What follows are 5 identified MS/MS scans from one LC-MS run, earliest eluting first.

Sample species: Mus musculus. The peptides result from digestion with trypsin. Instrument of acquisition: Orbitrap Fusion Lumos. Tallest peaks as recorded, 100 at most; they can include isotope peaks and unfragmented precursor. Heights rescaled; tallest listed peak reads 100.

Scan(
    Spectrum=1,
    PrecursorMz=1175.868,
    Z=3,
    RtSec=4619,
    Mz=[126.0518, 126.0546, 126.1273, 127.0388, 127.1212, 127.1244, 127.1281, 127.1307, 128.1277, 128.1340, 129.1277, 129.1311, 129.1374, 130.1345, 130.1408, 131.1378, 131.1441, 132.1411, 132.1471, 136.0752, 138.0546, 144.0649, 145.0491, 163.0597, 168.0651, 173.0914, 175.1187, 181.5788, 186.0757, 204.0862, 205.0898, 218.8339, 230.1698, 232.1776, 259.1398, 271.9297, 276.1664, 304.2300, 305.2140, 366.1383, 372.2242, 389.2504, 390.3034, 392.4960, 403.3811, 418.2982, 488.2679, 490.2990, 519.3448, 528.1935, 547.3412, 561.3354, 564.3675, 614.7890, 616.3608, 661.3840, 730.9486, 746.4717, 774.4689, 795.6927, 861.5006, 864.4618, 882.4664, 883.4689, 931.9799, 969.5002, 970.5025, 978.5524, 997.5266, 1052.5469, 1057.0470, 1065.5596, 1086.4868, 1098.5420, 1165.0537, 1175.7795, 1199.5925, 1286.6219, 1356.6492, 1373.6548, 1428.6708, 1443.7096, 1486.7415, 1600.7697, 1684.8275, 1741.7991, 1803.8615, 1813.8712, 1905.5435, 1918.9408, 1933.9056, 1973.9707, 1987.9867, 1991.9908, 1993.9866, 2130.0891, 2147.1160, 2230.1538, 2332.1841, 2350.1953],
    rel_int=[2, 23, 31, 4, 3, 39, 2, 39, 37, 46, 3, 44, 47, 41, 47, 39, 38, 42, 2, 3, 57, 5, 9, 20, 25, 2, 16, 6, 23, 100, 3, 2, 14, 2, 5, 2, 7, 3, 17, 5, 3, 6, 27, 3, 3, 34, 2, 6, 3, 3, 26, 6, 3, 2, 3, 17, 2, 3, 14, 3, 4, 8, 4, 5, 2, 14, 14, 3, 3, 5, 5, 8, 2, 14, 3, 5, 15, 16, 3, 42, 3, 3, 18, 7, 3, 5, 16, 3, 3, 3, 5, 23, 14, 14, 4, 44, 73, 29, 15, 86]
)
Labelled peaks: y(1) = 175.1187 | y(2) = 276.1664 | y(3) = 389.2504 | y(4) = 490.2990 | y(5) = 561.3354 | y(8) = 882.4664 | y(9) = 969.5002 | y(10) = 1098.5420 | y(11) = 1199.5925 | y(12) = 1286.6219 | y(13) = 1373.6548 | y(14) = 1486.7415 | y(15) = 1600.7697 | b(1) = 418.2982 | b(2) = 547.3412 | b(3) = 661.3840 | b(4) = 774.4689 | b(5) = 861.5006 | y(2)-NH3 = 259.1398 | y(3)-NH3 = 372.2242 | y(8)-H2O = 864.4618 | a(1) = 390.3034 | a(2) = 519.3448 | a(4) = 746.4717 | oxonium HexNAc fragment = 138.0546 | oxonium HexNAc fragment = 144.0649 | oxonium HexNAc-2H2O = 168.0651 | oxonium HexNAc-H2O = 186.0757 | oxonium HexNAc = 204.0862 | oxonium HexHexNAc = 366.1383 | oxonium Hex2HexNAc = 528.1935 | Y0 = 2147.1160 | Y1 = 2350.1953 | int(TA) = 173.0914 | Imm-Y = 136.0752 | intact tag = 305.2140 | reporter ion = 126.1273 | reporter ion = 127.1212 | reporter ion = 127.1244 | reporter ion = 127.1281 | reporter ion = 127.1307 | reporter ion = 128.1277 | reporter ion = 128.1340 | reporter ion = 129.1277 | reporter ion = 129.1311 | reporter ion = 129.1374 | reporter ion = 130.1345 | reporter ion = 130.1408 | reporter ion = 131.1378 | reporter ion = 131.1441 | reporter ion = 132.1411 | reporter ion = 132.1471 | oxonium HexNAc iso1 = 205.0898 | y(9) iso1 = 970.5025
Ranking:
#1 (+304.21)-LEN(+1378.48)LSSTESGYTATLTR, probability 90%
Share of listed intensity explained: 78% | Species: Mus musculus

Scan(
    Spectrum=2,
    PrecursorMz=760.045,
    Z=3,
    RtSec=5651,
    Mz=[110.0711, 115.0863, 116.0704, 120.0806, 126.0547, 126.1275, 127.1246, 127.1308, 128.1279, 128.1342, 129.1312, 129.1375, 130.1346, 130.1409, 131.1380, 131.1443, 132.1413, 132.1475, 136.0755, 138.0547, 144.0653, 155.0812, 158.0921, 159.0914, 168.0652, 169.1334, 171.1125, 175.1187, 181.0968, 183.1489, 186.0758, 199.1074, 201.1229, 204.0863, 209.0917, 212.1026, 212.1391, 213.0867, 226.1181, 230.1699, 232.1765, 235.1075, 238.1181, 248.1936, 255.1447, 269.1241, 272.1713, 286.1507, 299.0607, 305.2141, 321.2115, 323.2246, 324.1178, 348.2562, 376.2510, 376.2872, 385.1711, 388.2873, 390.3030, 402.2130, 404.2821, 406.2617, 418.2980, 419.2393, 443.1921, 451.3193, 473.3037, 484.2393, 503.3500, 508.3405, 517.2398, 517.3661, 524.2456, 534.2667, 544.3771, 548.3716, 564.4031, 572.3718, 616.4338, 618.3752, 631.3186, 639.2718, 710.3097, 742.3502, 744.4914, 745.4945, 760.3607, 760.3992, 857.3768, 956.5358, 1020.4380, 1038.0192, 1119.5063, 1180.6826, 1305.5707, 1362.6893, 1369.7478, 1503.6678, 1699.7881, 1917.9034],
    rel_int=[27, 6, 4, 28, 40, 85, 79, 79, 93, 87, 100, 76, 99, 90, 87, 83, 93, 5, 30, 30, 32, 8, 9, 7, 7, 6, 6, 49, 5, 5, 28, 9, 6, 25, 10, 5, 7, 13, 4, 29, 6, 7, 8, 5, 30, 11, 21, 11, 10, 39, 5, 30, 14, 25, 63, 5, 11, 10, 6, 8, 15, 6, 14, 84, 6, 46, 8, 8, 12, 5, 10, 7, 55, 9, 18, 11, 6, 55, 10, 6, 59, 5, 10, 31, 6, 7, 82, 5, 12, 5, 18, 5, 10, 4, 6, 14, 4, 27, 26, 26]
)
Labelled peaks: y(1) = 175.1187 | y(4) = 524.2456 | y(5) = 639.2718 | y(6) = 710.3097 | y(7) = 857.3768 | y(8) = 1020.4380 | y(9) = 1119.5063 | y(11) = 1305.5707 | y(13) = 1503.6678 | y(15) = 1699.7881 | b(1) = 376.2510 | b(2) = 473.3037 | b(3) = 572.3718 | b(7) = 956.5358 | y(1)-NH3 = 158.0921 | a(1) = 348.2562 | a(3) = 544.3771 | oxonium HexNAc fragment = 138.0547 | oxonium HexNAc fragment = 144.0653 | oxonium HexNAc-2H2O = 168.0652 | oxonium HexNAc-H2O = 186.0758 | oxonium HexNAc = 204.0863 | Y0++ = 1038.0192 | int(PT-CO) = 171.1125 | int(PT-H2O) = 181.0968 | int(PT) = 199.1074 | int(SF) = 235.1075 | int(PTGE) = 385.1711 | int(PTGEV) = 484.2393 | Imm-F = 120.0806 | Imm-Y = 136.0755 | intact tag = 305.2141 | reporter ion = 126.1275 | reporter ion = 127.1246 | reporter ion = 127.1308 | reporter ion = 128.1279 | reporter ion = 128.1342 | reporter ion = 129.1312 | reporter ion = 129.1375 | reporter ion = 130.1346 | reporter ion = 130.1409 | reporter ion = 131.1380 | reporter ion = 131.1443 | reporter ion = 132.1413 | reporter ion = 132.1475
Ranking:
#1 (+304.21)-APVPTGEVYFADSFDR plus O-linked sugar of composition HexNAc1 (+203.079 Da), site not determined, probability 90%

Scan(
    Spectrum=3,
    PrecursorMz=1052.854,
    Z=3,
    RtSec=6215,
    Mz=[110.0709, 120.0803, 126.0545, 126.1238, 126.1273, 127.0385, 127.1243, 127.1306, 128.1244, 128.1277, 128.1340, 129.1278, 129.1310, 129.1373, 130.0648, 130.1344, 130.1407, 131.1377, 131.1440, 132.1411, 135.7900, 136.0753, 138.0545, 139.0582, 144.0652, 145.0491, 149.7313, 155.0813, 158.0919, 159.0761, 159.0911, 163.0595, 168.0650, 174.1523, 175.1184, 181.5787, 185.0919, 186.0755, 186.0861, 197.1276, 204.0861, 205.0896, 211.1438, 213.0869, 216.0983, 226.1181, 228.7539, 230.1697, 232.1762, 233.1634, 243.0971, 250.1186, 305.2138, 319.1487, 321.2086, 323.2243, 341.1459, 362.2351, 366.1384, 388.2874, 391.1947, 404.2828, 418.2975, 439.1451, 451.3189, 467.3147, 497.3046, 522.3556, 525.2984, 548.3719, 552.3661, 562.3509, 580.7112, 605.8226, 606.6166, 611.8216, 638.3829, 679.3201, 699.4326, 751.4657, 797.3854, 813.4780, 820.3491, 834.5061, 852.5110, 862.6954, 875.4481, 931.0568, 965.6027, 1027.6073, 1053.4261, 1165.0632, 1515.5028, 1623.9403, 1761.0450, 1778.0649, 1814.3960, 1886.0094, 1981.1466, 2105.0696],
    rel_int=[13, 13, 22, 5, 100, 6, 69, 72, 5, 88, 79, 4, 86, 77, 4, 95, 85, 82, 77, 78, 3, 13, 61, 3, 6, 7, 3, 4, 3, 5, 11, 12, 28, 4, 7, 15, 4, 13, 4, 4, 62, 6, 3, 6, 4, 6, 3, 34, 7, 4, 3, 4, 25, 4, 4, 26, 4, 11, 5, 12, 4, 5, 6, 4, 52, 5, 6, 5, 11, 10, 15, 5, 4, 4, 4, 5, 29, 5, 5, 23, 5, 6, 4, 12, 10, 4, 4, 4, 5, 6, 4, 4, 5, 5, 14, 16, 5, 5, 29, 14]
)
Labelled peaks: y(1) = 451.3189 | y(2) = 552.3661 | y(3) = 699.4326 | y(4) = 813.4780 | y(6) = 1027.6073 | b(1) = 362.2351 | b(2) = 525.2984 | b(3) = 638.3829 | b(4) = 751.4657 | b(5) = 852.5110 | b(6) = 965.6027 | b(5)-H2O = 834.5061 | a(2) = 497.3046 | oxonium HexNAc fragment = 138.0545 | oxonium HexNAc fragment = 144.0652 | oxonium HexNAc-2H2O = 168.0650 | oxonium HexNAc-H2O = 186.0755 | oxonium HexNAc = 204.0861 | oxonium HexHexNAc = 366.1384 | Y0 = 1778.0649 | Y1 = 1981.1466 | Imm-F = 120.0803 | Imm-Y = 136.0753 | intact tag = 305.2138 | reporter ion = 126.1238 | reporter ion = 126.1273 | reporter ion = 127.1243 | reporter ion = 127.1306 | reporter ion = 128.1244 | reporter ion = 128.1277 | reporter ion = 128.1340 | reporter ion = 129.1278 | reporter ion = 129.1310 | reporter ion = 129.1373 | reporter ion = 130.1344 | reporter ion = 130.1407 | reporter ion = 131.1377 | reporter ion = 131.1440 | reporter ion = 132.1411 | oxonium HexNAc fragment iso1 = 139.0582 | oxonium HexNAc iso1 = 205.0896
Ranking:
#1 (+304.21)-GYLLTLN(+1378.48)FTK(+304.21), probability 90%
Share of listed intensity explained: 79% | Species: Mus musculus

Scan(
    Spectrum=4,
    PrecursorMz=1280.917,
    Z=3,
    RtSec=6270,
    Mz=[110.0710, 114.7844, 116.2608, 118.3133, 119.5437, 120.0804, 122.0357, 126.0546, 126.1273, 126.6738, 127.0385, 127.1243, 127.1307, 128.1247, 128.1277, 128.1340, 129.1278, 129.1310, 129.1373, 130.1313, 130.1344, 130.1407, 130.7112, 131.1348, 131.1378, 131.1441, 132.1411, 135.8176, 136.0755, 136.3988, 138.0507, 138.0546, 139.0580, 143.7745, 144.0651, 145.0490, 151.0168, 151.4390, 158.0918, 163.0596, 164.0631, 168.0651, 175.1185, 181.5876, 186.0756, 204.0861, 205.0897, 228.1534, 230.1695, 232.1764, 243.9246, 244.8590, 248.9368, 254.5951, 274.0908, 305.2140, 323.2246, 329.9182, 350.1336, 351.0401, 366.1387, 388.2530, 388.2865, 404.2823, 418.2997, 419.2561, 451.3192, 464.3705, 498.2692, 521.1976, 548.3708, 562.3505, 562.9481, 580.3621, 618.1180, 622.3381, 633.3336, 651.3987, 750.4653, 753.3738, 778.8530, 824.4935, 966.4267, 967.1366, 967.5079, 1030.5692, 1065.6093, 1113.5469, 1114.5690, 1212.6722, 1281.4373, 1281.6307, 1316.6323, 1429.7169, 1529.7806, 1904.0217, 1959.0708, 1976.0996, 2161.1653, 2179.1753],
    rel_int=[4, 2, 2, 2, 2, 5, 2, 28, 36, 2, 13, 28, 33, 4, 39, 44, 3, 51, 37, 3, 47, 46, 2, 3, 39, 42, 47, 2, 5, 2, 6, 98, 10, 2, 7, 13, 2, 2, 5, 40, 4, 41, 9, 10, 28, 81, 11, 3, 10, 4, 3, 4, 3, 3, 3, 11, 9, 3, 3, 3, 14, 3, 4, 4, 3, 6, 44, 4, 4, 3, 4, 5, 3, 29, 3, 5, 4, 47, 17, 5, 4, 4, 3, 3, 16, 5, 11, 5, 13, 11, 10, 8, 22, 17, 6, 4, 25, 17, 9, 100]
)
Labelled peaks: y(1) = 451.3192 | y(2) = 580.3621 | y(3) = 651.3987 | y(4) = 750.4653 | y(7) = 1065.6093 | y(8) = 1212.6722 | b(1) = 419.2561 | b(7) = 1113.5469 | y(2)-H2O = 562.3505 | b(3)-H2O = 633.3336 | oxonium HexNAc fragment = 138.0546 | oxonium HexNAc fragment = 144.0651 | oxonium HexNAc-2H2O = 168.0651 | oxonium HexNAc-H2O = 186.0756 | oxonium HexNAc = 204.0861 | oxonium HexHexNAc = 366.1387 | Y0 = 1976.0996 | Y1 = 2179.1753 | int(FSD) = 350.1336 | Imm-F = 120.0804 | intact tag = 305.2140 | reporter ion = 126.1273 | reporter ion = 127.1243 | reporter ion = 127.1307 | reporter ion = 128.1247 | reporter ion = 128.1277 | reporter ion = 128.1340 | reporter ion = 129.1278 | reporter ion = 129.1310 | reporter ion = 129.1373 | reporter ion = 130.1313 | reporter ion = 130.1344 | reporter ion = 130.1407 | reporter ion = 131.1348 | reporter ion = 131.1378 | reporter ion = 131.1441 | reporter ion = 132.1411 | oxonium HexNAc fragment iso1 = 139.0580 | oxonium HexNAc iso1 = 205.0897
Ranking:
#1 (+304.21)-N(+1864.63)MTLFSDLVAEK(+304.21), probability 90%
Share of listed intensity explained: 73% | Species: Mus musculus

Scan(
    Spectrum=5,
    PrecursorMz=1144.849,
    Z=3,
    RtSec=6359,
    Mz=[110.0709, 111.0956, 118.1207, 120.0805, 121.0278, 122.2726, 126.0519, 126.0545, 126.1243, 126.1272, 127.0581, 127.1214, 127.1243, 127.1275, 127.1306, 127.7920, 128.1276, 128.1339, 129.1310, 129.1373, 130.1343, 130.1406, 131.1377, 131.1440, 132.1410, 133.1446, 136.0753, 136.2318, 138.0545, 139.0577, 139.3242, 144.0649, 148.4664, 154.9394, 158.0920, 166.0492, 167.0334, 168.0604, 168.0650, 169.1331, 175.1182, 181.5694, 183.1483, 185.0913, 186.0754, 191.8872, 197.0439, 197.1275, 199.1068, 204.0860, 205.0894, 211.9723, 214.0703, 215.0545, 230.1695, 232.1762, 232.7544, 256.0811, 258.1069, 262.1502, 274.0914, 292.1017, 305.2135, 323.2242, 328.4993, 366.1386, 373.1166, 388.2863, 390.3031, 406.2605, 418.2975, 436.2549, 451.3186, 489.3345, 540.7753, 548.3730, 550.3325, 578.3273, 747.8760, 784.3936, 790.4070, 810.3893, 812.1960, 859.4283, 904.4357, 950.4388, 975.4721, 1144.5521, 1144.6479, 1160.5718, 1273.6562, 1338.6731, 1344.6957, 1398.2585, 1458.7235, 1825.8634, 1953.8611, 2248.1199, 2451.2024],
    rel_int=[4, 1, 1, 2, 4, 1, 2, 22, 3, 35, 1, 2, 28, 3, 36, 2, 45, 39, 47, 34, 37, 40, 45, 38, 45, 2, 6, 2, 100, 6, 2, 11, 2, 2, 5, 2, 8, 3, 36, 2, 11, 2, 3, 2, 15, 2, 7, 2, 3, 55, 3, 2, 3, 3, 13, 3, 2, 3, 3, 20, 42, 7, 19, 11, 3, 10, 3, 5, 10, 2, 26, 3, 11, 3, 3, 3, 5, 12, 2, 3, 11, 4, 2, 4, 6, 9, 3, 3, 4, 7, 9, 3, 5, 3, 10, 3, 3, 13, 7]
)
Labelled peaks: y(1) = 175.1182 | y(2) = 262.1502 | b(1) = 418.2975 | b(2) = 578.3273 | b(4) = 790.4070 | b(5) = 950.4388 | b(7) = 1160.5718 | b(8) = 1273.6562 | b(9) = 1344.6957 | y(1)-NH3 = 158.0920 | a(1) = 390.3031 | a(2) = 550.3325 | oxonium HexNAc fragment = 138.0545 | oxonium HexNAc fragment = 144.0649 | oxonium HexNAc-2H2O = 168.0650 | oxonium HexNAc-H2O = 186.0754 | oxonium HexNAc = 204.0860 | oxonium NeuAc-H2O = 274.0914 | oxonium NeuAc = 292.1017 | oxonium HexHexNAc = 366.1386 | Y1 = 2248.1199 | Y2 = 2451.2024 | int(C(+57.02)PD) = 373.1166 | intact tag = 305.2135 | reporter ion = 126.1243 | reporter ion = 126.1272 | reporter ion = 127.1214 | reporter ion = 127.1243 | reporter ion = 127.1275 | reporter ion = 127.1306 | reporter ion = 128.1276 | reporter ion = 128.1339 | reporter ion = 129.1310 | reporter ion = 129.1373 | reporter ion = 130.1343 | reporter ion = 130.1406 | reporter ion = 131.1377 | reporter ion = 131.1440 | reporter ion = 132.1410 | reporter ion = 133.1446 | oxonium HexNAc fragment iso1 = 139.0577 | oxonium HexNAc iso1 = 205.0894
Ranking:
#1 (+304.21)-LC(+57.02)PDC(+57.02)PLLAPLN(+1386.49)DSR via the M+1 peak, probability 90%
Share of listed intensity explained: 81% | Species: Bos taurus